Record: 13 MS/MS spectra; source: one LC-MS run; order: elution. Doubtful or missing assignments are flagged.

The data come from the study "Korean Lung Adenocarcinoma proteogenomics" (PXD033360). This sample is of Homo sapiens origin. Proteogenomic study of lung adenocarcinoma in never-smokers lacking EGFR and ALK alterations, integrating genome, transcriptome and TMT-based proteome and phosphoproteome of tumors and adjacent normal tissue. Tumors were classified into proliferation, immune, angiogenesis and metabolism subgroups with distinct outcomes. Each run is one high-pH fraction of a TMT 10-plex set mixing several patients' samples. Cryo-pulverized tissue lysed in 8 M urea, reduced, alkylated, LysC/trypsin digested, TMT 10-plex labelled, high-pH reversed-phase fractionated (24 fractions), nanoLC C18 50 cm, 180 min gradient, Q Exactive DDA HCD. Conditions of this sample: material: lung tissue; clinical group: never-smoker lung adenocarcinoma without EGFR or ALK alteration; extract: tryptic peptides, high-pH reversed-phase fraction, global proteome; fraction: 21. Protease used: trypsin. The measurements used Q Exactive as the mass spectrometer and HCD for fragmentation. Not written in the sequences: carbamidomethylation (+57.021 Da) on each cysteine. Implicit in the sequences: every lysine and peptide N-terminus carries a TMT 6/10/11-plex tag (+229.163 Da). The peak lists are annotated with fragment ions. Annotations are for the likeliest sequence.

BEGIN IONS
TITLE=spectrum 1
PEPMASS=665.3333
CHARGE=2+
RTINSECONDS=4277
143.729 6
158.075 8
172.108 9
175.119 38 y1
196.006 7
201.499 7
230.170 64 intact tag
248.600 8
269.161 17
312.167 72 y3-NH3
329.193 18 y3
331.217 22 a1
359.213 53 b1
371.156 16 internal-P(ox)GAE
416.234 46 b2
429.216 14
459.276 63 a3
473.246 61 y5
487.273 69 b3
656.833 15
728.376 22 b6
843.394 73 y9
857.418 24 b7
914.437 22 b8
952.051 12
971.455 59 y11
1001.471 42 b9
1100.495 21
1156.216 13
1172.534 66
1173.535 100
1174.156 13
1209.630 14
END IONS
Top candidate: EGAP(ox)GAEGSPGR (confidence 0.70)
Precursor neutral mass: 1328.652 Da

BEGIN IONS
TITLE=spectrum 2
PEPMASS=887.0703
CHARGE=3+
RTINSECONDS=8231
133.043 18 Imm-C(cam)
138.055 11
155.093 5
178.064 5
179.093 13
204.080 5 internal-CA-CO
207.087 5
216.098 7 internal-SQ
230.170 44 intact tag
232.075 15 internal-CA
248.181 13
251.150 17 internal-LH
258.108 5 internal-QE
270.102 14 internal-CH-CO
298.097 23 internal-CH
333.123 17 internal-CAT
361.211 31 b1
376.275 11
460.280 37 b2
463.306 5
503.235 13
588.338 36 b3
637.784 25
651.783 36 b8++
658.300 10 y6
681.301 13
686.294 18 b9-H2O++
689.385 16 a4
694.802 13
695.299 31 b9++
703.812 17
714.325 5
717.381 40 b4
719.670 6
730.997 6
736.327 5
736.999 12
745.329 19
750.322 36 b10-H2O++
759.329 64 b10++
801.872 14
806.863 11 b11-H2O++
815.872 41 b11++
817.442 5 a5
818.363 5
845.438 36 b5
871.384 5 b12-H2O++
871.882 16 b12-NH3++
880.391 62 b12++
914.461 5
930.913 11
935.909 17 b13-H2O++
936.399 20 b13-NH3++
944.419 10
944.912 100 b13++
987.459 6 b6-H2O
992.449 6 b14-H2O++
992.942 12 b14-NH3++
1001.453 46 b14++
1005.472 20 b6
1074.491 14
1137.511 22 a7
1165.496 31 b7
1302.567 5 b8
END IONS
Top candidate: MVQEQCCHSQLEELHCATGI (confidence 0.98)
Modified residues: only the fixed ones; Formula: C105[13C]4H176N31[15N]O37S4; Error: +1.1 ppm; Bond coverage: 14 of 19; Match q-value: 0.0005; Protein: Fibulin-1 (FBLN1, P23142); Organism: Homo sapiens; Precursor neutral mass: 2658.189 Da; Peptide ends: one end was not made by the enzyme

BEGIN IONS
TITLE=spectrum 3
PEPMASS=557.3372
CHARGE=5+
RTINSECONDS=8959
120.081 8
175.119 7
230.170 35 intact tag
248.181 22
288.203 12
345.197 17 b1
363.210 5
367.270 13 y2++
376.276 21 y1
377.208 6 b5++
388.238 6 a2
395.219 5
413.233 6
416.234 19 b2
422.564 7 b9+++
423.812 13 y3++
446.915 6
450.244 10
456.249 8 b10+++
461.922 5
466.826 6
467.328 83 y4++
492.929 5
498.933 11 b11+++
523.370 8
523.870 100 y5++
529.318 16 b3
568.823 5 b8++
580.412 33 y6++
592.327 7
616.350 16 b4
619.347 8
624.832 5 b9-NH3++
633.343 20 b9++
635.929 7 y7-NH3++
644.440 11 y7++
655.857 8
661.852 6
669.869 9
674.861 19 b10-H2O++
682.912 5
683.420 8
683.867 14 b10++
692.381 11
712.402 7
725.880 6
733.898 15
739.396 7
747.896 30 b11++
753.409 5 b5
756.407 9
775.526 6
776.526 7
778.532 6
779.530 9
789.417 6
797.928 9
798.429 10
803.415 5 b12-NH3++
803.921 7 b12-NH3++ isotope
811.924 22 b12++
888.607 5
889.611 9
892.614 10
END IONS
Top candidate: DALSHLRNETQQIISLKK as its M+1 isotope (confidence 0.99)
Modified residues: only the fixed ones; Formula: C114[13C]12H216N31[15N]3O35; Bond coverage: 15 of 17; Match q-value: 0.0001; Protein: RUN and FYVE domain-containing protein 2 (RUFY2, Q8WXA3); Organism: Homo sapiens; Precursor neutral mass: 2781.650 Da (M+1 peak)

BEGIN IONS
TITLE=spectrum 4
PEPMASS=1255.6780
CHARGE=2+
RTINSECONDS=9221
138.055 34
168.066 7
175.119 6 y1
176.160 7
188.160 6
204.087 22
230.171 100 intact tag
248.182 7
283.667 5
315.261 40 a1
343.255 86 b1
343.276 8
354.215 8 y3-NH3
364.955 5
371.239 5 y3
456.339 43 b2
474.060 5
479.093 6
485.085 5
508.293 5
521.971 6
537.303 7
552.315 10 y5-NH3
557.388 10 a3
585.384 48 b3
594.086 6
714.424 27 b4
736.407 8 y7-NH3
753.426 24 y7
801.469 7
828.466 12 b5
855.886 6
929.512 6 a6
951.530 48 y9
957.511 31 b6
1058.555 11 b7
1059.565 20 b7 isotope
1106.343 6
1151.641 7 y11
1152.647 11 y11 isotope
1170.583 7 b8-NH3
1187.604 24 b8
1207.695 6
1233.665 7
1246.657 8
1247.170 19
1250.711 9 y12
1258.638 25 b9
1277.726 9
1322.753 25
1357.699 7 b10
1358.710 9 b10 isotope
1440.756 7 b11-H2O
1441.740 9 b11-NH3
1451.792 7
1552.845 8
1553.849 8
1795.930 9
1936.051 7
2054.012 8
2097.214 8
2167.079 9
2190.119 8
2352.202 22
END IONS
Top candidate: LLEENETEAVTVPTPSPTPVR as its M+2 isotope (confidence 0.99)
Modified residues: only the fixed ones; Formula: C107[13C]4H183N26[15N]O38; Bond coverage: 14 of 20; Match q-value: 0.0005; Protein: BAR/IMD domain-containing adapter protein 2-like 1 (BAIAP2L1, Q9UHR4); Organism: Homo sapiens; Precursor neutral mass: 2509.341 Da (M+2 peak)

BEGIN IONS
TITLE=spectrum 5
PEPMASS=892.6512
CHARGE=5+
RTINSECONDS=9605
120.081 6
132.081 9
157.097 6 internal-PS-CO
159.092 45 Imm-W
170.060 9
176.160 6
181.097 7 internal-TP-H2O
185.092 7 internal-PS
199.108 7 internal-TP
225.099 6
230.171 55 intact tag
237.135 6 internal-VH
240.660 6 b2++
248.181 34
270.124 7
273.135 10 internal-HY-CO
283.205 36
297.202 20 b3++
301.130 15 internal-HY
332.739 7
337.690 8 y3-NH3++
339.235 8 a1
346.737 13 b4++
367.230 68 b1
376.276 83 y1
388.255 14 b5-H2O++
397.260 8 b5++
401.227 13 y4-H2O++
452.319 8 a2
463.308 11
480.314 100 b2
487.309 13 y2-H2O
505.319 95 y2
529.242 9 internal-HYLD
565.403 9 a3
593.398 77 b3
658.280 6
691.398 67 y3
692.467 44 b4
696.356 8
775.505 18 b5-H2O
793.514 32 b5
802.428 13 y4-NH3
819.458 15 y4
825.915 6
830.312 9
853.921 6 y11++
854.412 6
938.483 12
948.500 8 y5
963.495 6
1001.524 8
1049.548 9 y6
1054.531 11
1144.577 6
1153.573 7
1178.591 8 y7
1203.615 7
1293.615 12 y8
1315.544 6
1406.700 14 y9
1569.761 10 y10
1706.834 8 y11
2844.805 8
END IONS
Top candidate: HLIVTPSGCGEQNM(ox)IGMTPTVIAVHYLDETEQWEK as its M+1 isotope (confidence 0.40); or HLIVTPSGCGEQNMIGM(ox)TPTVIAVHYLDETEQWEK as its M+1 isotope (confidence 0.35); or HLIVTP(ox)SGCGEQNMIGMTPTVIAVHYLDETEQWEK as its M+1 isotope (confidence 0.05); or HLIVTPSGCGEQNMIGMTP(ox)TVIAVHYLDETEQWEK as its M+1 isotope (confidence 0.05)
Positional isomers that this scan does not fully resolve.
Protein: Complement C3 (C3, P01024); Organism: Homo sapiens; Precursor neutral mass: 4458.220 Da (M+1 peak)

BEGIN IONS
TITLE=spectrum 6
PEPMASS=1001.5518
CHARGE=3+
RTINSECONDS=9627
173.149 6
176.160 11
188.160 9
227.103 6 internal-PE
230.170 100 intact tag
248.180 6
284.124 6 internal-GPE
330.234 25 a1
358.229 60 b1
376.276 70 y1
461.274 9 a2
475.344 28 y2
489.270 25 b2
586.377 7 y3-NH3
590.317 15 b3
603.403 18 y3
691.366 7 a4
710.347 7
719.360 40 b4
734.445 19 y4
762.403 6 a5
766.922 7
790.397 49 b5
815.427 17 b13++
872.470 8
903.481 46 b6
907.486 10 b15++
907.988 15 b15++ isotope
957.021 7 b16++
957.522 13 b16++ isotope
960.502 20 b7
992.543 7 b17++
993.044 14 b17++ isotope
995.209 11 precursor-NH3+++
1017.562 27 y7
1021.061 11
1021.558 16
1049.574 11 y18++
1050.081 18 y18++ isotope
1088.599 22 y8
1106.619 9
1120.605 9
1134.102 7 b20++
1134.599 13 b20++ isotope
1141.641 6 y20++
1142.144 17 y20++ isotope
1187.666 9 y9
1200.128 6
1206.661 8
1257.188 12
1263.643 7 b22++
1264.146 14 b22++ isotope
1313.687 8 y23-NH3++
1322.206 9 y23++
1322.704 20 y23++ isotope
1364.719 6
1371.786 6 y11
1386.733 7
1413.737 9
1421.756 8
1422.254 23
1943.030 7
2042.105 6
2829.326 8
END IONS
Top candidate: QMTEAIGPSTIRDLAVAGPEMQVK as its M+2 isotope (confidence 0.99)
Modified residues: only the fixed ones; Formula: C124[13C]8H224N32[15N]2O40S2; Bond coverage: 15 of 23; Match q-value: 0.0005; Protein: Major vault protein (MVP, Q14764); Organism: Homo sapiens; Precursor neutral mass: 3001.634 Da (M+2 peak)

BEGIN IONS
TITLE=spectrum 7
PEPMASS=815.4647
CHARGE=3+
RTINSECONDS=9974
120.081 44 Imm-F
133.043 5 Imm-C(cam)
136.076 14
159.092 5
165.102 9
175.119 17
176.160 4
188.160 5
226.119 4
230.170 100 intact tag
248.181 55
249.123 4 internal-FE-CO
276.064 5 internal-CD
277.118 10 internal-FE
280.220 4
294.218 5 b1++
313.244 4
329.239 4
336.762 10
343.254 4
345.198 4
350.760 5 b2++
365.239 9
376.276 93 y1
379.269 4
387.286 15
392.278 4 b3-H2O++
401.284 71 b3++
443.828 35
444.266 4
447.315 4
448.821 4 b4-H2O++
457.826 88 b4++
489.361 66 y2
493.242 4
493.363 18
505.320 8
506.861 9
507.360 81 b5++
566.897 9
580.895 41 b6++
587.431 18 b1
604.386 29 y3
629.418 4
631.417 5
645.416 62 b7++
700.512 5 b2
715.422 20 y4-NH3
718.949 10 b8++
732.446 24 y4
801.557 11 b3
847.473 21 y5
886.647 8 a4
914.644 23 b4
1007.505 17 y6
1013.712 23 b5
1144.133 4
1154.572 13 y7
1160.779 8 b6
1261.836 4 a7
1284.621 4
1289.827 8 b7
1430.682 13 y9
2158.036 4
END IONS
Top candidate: KLTLVFEFCDQDLK as its M+1 isotope (confidence 0.99)
Modified residues: only the fixed ones; Formula: C104[13C]12H186N21[15N]3O30S; Bond coverage: 13 of 13; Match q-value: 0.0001; Protein: Cyclin-dependent kinase 5 (CDK5, Q00535); Organism: Homo sapiens; Precursor neutral mass: 2443.372 Da (M+1 peak)

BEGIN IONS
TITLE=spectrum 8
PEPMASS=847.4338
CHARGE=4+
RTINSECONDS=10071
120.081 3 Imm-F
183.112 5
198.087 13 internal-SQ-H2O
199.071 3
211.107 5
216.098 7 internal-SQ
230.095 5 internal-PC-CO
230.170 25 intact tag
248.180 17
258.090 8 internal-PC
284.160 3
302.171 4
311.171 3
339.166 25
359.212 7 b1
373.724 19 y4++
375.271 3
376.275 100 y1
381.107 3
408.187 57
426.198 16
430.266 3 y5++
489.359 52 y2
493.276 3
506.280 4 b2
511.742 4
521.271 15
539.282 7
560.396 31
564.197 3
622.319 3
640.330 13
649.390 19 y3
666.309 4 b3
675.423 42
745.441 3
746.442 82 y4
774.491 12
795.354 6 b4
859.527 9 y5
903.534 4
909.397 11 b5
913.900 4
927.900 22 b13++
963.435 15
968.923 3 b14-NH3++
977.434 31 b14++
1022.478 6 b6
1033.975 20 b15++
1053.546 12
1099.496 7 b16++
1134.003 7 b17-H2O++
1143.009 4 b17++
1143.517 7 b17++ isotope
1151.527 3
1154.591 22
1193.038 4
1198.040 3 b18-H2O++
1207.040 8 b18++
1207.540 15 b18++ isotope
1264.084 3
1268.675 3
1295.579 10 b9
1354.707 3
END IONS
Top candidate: EFCENLSADCRENVIMSQILPCIK as its M+2 isotope (confidence 0.90)
Modified residues: only the fixed ones; Formula: C138[13C]8H240N36[15N]2O45S4; Bond coverage: 18 of 23; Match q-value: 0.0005; Protein: Serine/threonine-protein phosphatase 2A 65 kDa regulatory subunit A alpha isoform (PPP2R1A, P30153); Organism: Homo sapiens; Precursor neutral mass: 3385.706 Da (M+2 peak)

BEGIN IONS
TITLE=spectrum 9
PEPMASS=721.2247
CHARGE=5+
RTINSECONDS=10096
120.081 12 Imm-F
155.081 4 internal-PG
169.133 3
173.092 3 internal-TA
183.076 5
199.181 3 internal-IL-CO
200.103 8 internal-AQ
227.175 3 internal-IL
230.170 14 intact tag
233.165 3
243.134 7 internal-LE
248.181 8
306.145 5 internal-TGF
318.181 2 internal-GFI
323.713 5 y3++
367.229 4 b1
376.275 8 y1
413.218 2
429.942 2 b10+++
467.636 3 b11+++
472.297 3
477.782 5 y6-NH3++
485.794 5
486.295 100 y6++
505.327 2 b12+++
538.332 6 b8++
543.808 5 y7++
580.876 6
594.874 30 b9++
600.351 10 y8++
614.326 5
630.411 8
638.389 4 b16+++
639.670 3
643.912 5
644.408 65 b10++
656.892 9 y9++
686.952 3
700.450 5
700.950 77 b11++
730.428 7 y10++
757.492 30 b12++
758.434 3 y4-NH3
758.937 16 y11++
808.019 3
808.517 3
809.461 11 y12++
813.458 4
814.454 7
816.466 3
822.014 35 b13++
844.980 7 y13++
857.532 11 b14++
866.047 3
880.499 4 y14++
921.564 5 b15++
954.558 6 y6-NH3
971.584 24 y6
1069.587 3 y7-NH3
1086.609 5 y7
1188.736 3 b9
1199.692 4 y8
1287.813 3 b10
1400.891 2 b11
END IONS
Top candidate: HILRPGTALVLLEAQAATGFIIDPVENRK as its M+1 isotope (confidence 0.99)
Modified residues: only the fixed ones; Formula: C158[13C]8H276N42[15N]2O44; Bond coverage: 19 of 28; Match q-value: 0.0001; Protein: Epiplakin (EPPK1, P58107); Organism: Homo sapiens; Precursor neutral mass: 3601.087 Da (M+1 peak)

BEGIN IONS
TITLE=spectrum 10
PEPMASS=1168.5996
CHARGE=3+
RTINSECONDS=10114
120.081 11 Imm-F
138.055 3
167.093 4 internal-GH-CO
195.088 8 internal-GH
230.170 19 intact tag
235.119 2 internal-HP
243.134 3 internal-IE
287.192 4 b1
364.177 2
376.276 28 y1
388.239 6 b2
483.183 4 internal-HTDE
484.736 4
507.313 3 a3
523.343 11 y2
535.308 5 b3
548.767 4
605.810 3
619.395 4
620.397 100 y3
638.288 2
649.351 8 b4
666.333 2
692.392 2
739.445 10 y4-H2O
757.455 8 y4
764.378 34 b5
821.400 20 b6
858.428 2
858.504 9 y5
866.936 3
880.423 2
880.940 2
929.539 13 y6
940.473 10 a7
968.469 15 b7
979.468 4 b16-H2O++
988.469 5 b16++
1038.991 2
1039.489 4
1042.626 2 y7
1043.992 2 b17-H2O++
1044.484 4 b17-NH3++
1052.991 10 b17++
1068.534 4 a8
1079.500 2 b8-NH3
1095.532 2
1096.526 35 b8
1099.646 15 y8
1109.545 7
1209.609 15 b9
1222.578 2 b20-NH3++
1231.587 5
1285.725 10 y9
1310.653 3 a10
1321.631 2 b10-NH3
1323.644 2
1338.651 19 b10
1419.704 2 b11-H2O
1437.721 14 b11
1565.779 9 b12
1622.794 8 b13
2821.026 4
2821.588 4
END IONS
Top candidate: GTFNDGFQIEVQGHTDELWGLATHPFK as its M+1 isotope (confidence 0.99)
Modified residues: only the fixed ones; Formula: C155[13C]8H238N38[15N]2O46; Bond coverage: 24 of 26; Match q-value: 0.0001; Protein: Echinoderm microtubule-associated protein-like 4 (EML4, Q9HC35); Organism: Homo sapiens; Precursor neutral mass: 3502.777 Da (M+1 peak)

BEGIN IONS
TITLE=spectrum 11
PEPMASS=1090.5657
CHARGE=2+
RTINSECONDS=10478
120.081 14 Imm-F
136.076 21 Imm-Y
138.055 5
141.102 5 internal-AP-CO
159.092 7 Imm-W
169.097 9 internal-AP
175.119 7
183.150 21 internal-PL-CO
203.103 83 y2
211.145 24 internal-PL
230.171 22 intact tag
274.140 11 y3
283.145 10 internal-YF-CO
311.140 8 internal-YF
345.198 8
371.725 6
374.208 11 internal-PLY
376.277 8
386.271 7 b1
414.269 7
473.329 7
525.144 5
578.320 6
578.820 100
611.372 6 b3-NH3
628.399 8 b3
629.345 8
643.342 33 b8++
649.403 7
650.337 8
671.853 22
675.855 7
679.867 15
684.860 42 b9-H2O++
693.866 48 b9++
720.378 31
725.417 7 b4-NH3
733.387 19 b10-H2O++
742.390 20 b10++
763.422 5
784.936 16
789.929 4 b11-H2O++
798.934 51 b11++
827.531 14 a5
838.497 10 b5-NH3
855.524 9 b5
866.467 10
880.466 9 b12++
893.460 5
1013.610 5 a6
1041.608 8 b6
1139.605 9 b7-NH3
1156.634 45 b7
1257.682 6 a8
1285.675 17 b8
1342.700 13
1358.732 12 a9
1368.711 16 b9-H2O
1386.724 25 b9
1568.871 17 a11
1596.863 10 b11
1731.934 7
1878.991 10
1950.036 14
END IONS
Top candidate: RLENIWDETPLYFAPS (confidence 0.99)
Modified residues: only the fixed ones; Formula: C99[13C]4H151N22[15N]O29; Error: +0.7 ppm; Bond coverage: 12 of 15; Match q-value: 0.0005; Protein: NAD(P)H dehydrogenase [quinone] 1 (NQO1, P15559); Organism: Homo sapiens; Precursor neutral mass: 2179.117 Da; Peptide ends: one end was not made by the enzyme

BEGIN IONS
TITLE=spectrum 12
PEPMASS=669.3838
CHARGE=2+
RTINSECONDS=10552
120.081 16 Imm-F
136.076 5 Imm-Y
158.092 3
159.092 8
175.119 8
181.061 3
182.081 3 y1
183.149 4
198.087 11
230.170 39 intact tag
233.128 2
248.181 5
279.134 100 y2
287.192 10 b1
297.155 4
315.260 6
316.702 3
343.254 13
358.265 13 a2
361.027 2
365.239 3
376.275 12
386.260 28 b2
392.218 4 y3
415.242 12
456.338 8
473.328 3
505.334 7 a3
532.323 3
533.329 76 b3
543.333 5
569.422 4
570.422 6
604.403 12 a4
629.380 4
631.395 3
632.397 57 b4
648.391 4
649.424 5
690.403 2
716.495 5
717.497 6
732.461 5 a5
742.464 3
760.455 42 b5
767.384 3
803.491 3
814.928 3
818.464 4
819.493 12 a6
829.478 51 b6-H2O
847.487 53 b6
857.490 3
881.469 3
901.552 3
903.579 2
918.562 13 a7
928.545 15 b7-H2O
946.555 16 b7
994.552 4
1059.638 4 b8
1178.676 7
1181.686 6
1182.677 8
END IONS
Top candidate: GVFVQSVLPY (confidence 0.99)
Modified residues: only the fixed ones; Formula: C62[13C]4H101N12[15N]O16; Error: -4.7 ppm; Bond coverage: 9 of 9; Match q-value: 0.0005; Protein: Very-long-chain 3-oxoacyl-CoA reductase (HSD17B12, Q53GQ0); Organism: Homo sapiens; Precursor neutral mass: 1336.753 Da; Peptide ends: one end was not made by the enzyme

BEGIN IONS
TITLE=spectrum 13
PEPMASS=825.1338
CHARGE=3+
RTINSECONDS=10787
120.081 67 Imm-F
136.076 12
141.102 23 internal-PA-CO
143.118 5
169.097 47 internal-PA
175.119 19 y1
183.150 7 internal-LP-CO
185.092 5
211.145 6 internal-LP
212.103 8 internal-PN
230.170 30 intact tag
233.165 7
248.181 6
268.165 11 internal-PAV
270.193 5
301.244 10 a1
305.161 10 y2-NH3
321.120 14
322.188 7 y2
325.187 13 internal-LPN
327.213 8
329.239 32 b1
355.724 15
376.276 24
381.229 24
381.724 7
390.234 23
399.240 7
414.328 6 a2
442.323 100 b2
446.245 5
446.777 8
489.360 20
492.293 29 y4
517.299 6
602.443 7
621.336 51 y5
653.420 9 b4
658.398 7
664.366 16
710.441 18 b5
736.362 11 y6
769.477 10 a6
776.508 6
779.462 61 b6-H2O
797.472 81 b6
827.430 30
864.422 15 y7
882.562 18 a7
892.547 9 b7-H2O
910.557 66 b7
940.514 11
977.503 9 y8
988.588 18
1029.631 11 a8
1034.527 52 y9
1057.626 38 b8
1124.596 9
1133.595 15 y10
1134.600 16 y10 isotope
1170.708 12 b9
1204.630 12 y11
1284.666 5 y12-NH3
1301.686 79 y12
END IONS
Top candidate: VLPNGSLFLPAVGIQDEGIFR as its M+2 isotope (confidence 0.99)
Modified residues: only the fixed ones; Formula: C112[13C]4H184N27[15N]O31; Bond coverage: 18 of 20; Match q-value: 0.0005; Protein: Advanced glycosylation end product-specific receptor (AGER, Q15109); Organism: Homo sapiens; Precursor neutral mass: 2472.380 Da (M+2 peak)